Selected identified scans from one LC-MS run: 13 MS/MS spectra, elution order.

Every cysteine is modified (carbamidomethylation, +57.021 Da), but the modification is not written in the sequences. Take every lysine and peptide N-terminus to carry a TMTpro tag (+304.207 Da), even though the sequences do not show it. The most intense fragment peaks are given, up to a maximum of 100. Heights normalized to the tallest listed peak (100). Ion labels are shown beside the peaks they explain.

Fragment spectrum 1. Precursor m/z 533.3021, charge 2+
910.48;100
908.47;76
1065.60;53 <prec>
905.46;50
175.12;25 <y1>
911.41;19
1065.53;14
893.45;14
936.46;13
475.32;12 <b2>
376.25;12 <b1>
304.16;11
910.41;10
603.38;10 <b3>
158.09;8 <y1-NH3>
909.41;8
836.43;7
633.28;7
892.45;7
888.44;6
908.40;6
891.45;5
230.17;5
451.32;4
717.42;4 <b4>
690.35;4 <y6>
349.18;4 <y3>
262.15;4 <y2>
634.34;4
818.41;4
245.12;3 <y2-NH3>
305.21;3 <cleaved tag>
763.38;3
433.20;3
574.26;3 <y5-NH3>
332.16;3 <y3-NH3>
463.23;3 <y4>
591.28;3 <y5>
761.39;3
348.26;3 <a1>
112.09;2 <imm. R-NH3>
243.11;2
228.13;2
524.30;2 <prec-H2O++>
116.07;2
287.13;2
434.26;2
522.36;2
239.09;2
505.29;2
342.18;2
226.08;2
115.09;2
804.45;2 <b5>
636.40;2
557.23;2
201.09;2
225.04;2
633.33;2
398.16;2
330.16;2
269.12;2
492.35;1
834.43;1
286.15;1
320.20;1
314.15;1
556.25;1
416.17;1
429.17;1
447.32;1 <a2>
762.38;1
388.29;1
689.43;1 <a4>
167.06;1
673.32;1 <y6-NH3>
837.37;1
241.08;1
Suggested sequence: AVQNSSR
Match probability: 0.99
Explained intensity: 28%
Protein's organism: Mus musculus
Measured neutral mass: 1064.590 Da

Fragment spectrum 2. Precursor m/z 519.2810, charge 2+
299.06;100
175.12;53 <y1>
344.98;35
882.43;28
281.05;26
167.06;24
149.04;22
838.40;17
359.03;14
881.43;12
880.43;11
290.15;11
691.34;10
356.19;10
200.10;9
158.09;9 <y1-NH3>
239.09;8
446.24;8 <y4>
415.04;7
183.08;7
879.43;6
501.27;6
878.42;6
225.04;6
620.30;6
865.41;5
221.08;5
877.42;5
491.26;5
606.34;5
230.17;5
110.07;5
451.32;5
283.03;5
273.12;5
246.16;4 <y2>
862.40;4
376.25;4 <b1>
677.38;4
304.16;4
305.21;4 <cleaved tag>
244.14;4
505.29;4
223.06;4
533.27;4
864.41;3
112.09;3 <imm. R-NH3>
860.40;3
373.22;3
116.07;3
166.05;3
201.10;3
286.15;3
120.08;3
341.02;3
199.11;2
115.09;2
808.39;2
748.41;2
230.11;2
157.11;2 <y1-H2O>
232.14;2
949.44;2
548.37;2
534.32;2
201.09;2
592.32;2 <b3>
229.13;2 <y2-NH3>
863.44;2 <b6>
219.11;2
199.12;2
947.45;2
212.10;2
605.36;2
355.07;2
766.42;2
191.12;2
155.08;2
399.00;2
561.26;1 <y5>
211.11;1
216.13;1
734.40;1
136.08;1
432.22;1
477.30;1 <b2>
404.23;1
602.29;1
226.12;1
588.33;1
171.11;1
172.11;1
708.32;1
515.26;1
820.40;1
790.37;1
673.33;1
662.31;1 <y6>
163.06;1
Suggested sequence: ATDAEAR
Match probability: 0.90
Explained intensity: 15%
Protein's organism: Mus musculus
Measured neutral mass: 1036.547 Da

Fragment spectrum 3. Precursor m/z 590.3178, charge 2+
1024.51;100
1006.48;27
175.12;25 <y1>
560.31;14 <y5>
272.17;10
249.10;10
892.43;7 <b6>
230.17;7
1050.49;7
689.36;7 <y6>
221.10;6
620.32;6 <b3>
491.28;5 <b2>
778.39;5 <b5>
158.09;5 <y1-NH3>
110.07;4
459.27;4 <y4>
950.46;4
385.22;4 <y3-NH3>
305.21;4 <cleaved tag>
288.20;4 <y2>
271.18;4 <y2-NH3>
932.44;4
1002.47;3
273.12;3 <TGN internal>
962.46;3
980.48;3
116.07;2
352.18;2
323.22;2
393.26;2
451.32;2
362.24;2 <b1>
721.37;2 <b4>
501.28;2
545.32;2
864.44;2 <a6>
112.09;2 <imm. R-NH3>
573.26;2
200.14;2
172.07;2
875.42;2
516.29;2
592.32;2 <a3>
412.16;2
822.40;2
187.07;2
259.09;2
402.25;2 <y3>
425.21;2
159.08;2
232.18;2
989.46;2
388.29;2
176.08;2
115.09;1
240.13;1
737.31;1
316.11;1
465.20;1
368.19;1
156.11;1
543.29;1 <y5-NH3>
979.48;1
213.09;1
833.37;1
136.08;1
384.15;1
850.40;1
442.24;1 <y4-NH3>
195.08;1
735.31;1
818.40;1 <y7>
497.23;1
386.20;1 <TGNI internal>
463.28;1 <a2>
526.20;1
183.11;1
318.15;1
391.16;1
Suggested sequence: GEETGNIR
Match probability: 0.99
Explained intensity: 31%
Protein's organism: Mus musculus
Measured neutral mass: 1178.621 Da

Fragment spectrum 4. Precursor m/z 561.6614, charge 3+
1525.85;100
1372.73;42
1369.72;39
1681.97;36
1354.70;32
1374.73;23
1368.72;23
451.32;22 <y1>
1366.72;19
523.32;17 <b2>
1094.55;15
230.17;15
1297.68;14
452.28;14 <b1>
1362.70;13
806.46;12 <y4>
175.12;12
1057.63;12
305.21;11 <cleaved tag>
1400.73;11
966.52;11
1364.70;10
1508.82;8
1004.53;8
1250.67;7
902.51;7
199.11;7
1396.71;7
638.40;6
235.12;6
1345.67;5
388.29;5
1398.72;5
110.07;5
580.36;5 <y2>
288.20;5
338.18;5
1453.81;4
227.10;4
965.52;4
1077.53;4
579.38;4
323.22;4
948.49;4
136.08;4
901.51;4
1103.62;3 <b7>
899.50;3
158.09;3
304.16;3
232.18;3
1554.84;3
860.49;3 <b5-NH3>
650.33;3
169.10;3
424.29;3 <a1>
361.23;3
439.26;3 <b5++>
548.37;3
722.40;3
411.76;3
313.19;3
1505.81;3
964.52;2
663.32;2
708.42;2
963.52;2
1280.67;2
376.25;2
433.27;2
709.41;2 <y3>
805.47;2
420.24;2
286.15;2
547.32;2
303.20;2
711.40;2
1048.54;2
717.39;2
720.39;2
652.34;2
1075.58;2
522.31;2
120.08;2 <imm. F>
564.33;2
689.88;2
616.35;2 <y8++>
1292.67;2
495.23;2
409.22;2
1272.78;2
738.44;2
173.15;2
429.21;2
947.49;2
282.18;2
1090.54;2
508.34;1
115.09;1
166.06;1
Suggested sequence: FAPTRPEEK
Match probability: 0.90
Explained intensity: 13%
Protein's organism: Mus musculus
Measured neutral mass: 1681.962 Da

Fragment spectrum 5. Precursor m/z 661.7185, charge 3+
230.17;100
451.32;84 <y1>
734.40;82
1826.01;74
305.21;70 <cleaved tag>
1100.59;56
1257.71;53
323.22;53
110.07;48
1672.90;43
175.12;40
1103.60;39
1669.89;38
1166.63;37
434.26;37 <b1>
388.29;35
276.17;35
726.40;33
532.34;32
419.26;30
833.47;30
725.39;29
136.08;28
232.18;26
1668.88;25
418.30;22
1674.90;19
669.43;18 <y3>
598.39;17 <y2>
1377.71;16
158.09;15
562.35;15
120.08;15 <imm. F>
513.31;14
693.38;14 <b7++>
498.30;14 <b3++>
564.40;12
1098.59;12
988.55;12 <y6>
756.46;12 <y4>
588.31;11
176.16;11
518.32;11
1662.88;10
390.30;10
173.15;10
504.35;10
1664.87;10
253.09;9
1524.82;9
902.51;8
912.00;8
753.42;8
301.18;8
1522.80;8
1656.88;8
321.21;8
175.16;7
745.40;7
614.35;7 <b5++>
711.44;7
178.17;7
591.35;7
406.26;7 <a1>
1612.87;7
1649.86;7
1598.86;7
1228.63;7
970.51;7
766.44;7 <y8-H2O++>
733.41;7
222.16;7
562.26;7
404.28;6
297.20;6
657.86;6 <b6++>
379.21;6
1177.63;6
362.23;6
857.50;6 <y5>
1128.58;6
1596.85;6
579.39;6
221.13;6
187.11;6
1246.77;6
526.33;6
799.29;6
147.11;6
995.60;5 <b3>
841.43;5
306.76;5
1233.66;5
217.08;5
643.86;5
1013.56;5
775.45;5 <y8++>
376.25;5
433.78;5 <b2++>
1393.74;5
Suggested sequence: EKEMTSAFK
Match probability: 0.99
Explained intensity: 19%
Protein's organism: Mus musculus
Measured neutral mass: 1982.134 Da

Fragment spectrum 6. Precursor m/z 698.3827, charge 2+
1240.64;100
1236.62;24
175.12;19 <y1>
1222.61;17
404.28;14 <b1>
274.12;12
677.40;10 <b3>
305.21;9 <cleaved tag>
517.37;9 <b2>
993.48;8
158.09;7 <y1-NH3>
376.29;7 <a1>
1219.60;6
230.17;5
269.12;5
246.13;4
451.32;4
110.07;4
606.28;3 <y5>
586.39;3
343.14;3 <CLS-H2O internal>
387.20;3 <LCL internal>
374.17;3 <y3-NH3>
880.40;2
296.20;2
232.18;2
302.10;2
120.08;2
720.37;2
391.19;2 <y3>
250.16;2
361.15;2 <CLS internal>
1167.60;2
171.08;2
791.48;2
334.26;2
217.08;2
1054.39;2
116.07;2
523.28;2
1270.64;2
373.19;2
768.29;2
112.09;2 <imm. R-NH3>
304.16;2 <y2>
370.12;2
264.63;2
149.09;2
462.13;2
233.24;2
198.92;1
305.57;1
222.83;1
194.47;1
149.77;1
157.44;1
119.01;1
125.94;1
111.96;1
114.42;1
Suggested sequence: VLCLSQSER
Match probability: 0.99
Explained intensity: 27%
Protein's organism: Mus musculus
Measured neutral mass: 1394.751 Da

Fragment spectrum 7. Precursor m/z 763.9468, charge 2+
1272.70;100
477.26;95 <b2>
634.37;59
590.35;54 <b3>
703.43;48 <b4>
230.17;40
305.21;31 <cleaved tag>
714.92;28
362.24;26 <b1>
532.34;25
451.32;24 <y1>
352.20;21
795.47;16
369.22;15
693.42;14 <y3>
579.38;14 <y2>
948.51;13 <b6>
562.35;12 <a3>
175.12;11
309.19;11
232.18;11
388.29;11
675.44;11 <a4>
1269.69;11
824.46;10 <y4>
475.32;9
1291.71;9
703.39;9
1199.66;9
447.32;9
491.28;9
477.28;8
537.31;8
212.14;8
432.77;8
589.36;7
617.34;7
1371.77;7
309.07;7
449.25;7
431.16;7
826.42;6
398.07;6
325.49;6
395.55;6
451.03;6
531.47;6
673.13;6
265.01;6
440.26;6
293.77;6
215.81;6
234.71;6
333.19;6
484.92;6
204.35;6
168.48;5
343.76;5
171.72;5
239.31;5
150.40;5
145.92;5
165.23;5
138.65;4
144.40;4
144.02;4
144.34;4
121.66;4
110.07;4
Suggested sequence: GDILMNQK
Match probability: 0.99
Explained intensity: 36%
Protein's organism: Mus musculus
Measured neutral mass: 1525.879 Da

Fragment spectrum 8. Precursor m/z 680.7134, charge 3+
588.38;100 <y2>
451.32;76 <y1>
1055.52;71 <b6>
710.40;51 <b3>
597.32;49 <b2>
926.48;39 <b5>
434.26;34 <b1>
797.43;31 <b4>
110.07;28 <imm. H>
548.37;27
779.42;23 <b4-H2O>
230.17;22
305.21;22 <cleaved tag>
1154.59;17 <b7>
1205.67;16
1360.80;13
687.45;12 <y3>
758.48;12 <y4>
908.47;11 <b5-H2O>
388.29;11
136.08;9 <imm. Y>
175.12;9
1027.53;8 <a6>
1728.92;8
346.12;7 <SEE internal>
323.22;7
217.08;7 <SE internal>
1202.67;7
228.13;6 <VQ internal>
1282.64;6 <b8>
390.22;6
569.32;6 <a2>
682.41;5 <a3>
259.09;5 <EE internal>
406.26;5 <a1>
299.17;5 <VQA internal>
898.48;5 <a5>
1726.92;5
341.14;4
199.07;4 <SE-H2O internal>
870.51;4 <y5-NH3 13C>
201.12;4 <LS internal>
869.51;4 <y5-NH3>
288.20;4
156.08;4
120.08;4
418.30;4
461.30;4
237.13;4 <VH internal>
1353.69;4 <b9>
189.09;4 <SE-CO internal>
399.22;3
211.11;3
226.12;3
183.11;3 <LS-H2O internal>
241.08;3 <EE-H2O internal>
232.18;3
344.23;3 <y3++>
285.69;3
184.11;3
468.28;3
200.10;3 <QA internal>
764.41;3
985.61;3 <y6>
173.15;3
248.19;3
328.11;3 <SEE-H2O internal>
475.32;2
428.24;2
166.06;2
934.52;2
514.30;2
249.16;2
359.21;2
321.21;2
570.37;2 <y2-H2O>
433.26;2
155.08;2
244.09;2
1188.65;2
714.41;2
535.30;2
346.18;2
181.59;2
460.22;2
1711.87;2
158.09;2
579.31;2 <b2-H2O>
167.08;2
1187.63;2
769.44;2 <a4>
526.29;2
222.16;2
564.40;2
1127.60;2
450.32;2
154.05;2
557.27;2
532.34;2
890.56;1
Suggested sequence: EYLSEEVQAVHK
Match probability: 0.99
Explained intensity: 74%
Protein's organism: Mus musculus
Measured neutral mass: 2039.118 Da

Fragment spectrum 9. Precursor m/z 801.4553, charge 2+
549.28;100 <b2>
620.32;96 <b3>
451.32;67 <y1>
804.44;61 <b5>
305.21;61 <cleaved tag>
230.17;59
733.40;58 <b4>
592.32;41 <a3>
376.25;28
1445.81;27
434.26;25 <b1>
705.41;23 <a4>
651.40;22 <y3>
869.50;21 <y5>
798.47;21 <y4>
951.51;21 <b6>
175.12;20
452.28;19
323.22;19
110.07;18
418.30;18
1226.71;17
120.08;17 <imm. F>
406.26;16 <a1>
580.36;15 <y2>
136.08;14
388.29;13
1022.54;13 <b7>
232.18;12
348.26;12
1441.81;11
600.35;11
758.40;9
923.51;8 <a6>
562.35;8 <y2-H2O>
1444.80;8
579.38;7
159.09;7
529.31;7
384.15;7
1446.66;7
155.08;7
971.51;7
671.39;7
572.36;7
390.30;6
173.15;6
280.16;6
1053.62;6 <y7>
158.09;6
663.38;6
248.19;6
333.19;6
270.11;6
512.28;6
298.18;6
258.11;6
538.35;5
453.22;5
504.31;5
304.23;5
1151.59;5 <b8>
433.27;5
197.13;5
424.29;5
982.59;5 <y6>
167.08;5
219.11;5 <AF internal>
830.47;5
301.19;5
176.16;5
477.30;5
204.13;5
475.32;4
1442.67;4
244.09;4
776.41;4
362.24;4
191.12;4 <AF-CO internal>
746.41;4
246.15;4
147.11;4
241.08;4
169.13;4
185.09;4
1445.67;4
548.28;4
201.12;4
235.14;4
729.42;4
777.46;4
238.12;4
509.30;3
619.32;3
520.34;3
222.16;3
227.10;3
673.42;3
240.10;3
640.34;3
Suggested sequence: EDAIAFAEK
Match probability: 0.99
Explained intensity: 54%
Protein's organism: Mus musculus
Measured neutral mass: 1600.896 Da

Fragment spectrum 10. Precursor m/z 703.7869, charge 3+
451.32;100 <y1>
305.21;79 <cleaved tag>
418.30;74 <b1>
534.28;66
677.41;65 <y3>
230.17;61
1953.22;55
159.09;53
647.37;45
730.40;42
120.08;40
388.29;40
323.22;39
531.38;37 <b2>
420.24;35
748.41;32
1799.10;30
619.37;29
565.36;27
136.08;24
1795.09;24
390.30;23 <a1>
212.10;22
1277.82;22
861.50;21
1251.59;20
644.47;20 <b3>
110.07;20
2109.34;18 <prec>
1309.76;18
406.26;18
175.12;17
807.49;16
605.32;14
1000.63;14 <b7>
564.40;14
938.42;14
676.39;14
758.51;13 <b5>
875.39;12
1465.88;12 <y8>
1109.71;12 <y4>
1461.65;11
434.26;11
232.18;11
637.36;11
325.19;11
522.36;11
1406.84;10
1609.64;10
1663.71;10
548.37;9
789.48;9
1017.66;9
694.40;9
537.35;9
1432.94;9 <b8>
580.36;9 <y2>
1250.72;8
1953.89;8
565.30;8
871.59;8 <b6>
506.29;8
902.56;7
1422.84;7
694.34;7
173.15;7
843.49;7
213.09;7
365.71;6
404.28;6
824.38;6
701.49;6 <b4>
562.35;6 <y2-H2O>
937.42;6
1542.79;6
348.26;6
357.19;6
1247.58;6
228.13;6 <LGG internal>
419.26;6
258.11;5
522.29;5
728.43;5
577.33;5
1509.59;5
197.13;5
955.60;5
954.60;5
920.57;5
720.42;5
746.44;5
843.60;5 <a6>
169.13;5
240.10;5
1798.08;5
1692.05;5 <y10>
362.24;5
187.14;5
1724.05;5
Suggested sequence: LILGGLEKPEK
Match probability: 0.99
Explained intensity: 30%
Protein's organism: Mus musculus
Measured neutral mass: 2108.339 Da

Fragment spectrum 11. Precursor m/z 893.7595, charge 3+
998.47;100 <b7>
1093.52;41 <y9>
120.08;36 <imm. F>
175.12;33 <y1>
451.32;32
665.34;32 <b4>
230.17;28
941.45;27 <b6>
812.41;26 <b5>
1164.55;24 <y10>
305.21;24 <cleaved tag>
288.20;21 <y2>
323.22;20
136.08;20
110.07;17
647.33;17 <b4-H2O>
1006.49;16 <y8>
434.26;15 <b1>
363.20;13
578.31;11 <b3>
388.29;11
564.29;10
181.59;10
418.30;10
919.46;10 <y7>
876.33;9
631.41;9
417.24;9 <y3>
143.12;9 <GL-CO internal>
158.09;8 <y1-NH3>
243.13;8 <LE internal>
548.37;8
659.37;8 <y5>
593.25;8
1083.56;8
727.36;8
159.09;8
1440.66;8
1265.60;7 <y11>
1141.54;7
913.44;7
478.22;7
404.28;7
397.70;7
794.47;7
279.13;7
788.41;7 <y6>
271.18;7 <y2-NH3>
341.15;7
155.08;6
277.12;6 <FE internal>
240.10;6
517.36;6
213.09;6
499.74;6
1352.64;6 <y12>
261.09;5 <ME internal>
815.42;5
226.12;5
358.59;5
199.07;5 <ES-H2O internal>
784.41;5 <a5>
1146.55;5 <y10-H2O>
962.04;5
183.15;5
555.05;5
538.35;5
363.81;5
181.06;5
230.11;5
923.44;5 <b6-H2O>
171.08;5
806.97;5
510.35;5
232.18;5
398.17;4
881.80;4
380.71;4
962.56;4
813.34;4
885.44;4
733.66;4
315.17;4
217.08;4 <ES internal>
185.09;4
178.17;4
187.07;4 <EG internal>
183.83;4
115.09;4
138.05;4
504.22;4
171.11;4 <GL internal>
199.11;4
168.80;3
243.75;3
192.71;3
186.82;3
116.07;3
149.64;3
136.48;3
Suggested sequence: EGSSFEGLESSTASSMELEELR
Match probability: 0.99
Explained intensity: 54%
Protein's organism: Mus musculus
Measured neutral mass: 2678.257 Da

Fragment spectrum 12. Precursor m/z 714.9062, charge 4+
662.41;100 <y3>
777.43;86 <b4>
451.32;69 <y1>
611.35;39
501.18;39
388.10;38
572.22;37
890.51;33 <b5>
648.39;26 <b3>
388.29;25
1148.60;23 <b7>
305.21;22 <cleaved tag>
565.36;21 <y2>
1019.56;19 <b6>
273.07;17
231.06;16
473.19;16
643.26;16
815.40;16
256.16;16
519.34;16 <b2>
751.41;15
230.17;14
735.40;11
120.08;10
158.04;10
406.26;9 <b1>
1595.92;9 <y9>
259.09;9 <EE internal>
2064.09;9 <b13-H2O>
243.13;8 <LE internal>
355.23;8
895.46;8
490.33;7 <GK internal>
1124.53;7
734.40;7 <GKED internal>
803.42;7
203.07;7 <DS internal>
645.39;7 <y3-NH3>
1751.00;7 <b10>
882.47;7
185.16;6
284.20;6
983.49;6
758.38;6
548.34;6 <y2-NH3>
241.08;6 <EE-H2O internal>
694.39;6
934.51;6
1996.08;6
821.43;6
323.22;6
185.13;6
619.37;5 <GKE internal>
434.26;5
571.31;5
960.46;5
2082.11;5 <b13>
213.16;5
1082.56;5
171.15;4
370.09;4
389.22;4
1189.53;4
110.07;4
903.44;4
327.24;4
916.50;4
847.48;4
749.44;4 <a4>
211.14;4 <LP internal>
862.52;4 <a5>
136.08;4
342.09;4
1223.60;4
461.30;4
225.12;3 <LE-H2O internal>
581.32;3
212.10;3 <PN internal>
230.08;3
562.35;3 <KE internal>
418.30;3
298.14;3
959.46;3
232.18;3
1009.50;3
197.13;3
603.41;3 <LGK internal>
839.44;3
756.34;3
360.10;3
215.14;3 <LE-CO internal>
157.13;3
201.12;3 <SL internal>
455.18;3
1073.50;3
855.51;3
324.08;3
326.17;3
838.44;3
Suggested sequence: TLEELEELGKEDSLPNK
Match probability: 0.99
Explained intensity: 49%
Protein's organism: Mus musculus
Measured neutral mass: 2855.596 Da

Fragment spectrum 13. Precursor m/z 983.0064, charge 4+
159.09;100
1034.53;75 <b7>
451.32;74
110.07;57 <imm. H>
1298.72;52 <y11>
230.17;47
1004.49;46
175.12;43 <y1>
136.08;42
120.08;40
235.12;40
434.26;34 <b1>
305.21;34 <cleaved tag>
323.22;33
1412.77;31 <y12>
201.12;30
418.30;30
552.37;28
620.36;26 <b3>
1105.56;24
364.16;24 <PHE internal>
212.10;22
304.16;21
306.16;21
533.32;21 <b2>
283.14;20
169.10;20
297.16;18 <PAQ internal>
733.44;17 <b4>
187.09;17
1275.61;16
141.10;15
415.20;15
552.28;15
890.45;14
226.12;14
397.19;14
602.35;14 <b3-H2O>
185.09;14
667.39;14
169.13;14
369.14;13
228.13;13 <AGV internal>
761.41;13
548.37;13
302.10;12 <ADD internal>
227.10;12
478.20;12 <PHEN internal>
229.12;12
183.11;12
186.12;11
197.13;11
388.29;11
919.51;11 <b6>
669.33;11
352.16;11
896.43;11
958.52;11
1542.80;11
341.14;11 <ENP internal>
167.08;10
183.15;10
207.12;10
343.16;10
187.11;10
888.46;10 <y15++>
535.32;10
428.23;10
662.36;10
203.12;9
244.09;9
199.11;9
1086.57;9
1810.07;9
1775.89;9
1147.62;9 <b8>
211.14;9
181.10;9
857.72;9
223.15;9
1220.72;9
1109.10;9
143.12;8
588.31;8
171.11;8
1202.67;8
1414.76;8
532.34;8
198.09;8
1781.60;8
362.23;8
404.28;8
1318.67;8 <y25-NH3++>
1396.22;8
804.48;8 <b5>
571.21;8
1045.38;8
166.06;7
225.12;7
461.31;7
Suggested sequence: EVSLADDIEPAQGEAGVPAPHENPTAQQIMQLLR
Match probability: 0.90
Explained intensity: 30%
Protein's organism: Mus musculus
Measured neutral mass: 3927.996 Da

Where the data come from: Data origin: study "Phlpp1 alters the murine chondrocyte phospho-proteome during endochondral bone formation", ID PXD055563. Origin (species): Mus musculus. The study asks whether the phosphatases Phlpp1 and Phlpp2 regulate endochondral ossification and how their loss changes chondrocyte signaling. Chondrocytes from wild type, Phlpp1-/-, Phlpp2-/- and Phlpp1/2 double knockout mice were profiled by TMTpro-multiplexed total and phospho-proteomics, alongside transcriptomics. Cell lysis in SDS/TEAB, S-trap trypsin digestion, TMTpro labelling, basic pH fractionation into 12 concatenated fractions; part analysed as total proteome, rest Fe-NTA phosphopeptide enriched; nanoLC C18 120 min gradient, Orbitrap Eclipse DDA. Recorded for this sample: material: chondrocytes; extract: total protein (unenriched); fraction: 09. Enzyme used for proteolysis: trypsin.